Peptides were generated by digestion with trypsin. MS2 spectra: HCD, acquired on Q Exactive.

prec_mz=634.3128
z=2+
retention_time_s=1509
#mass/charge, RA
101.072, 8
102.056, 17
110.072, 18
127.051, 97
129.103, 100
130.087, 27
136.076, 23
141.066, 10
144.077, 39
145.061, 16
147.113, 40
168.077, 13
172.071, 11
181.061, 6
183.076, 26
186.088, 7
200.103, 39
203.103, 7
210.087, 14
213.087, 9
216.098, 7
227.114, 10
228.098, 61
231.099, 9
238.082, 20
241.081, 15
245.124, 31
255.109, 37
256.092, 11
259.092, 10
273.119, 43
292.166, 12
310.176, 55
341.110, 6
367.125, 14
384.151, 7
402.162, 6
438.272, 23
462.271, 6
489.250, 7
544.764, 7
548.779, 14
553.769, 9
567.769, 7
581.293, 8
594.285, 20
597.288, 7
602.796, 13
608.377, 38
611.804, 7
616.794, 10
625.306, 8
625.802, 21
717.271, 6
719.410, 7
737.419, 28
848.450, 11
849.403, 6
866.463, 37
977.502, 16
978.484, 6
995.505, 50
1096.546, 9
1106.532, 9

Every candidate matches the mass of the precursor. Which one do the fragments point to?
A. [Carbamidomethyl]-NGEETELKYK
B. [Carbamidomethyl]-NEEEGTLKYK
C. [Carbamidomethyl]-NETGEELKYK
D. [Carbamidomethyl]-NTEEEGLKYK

Final answer: D, [Carbamidomethyl]-NTEEEGLKYK.

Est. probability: 0.90
Assignments: 129.103: y1-H2O | 310.176: y2 | 995.505: y8 | 273.119: b2 | 147.113: y1 | 144.077: a1 | 608.377: y5 | 255.109: b2-H2O | 866.463: y7 | 245.124: a2 | 737.419: y6 | 130.087: y1-NH3 | 438.272: y3 | 136.076: immonium Y | 625.802: prec-NH3^2+ | 102.056: immonium E | 977.502: y8-H2O | 241.081: internal EE-H2O | 548.779: y9^2+ | 292.166: y2-H2O | 172.071: b1 | 256.092: b2-NH3 | 848.450: y7-H2O | 259.092: internal EE | 231.099: internal TE | 213.087: internal TE-H2O | 1096.546: y9 | 625.306: prec-H2O^2+ | 384.151: b3-H2O | 203.103: internal TE-CO | 719.410: y6-H2O | 489.250: y8-H2O^2+ | 978.484: y8-NH3 | 717.271: b6 | 402.162: b3 | 462.271: internal GLKY